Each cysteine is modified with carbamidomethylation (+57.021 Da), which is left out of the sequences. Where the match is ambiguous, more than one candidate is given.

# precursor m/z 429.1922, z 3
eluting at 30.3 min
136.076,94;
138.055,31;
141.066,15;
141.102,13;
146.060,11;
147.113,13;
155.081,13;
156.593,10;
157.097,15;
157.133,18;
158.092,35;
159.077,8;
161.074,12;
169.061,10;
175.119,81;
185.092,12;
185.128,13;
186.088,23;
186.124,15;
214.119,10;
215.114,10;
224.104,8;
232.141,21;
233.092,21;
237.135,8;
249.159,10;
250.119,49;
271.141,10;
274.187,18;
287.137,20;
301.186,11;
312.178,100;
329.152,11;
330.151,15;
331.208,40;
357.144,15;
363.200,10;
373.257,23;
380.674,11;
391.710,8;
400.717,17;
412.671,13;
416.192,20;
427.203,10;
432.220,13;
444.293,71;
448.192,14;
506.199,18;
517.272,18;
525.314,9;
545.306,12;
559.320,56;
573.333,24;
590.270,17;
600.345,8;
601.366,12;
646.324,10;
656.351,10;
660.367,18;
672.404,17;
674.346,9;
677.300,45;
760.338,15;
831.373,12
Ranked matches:
  NYLAM(+15.99)SYDHR, 0.99
Matched intensity: 41%; From protein: Dihydrolipoyllysine-residue succinyltransferase component of 2-oxoglutarate dehydrogenase complex (sucB, Q1LLP8); Organism: Cupriavidus metallidurans; Neutral mass: 1284.555 Da; Residues the ladder does not order: N1-L3
Peak annotations: y2 312.178; imm(Y) 136.076; y1 175.119; a2 250.119; y5 677.300; y1-NH3 158.092; y7-CH4SO++ 416.192; y4 590.270; y6-CH4SO 760.338; y5-H2O++ 330.151; y7++ 448.192; y6++ 412.671; y7-CH4SO 831.373; y6-CH4SO++ 380.674; y3 427.203; a3 363.200; y2++ 156.593

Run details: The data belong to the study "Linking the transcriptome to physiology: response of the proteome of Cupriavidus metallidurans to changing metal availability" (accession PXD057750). The specimen is from Cupriavidus metallidurans CH34. The sample: medium: Tris-buffered mineral salt medium with sodium gluconate. The protease used was trypsin. Spectra from Orbitrap Exploris 480, fragmentation method HCD.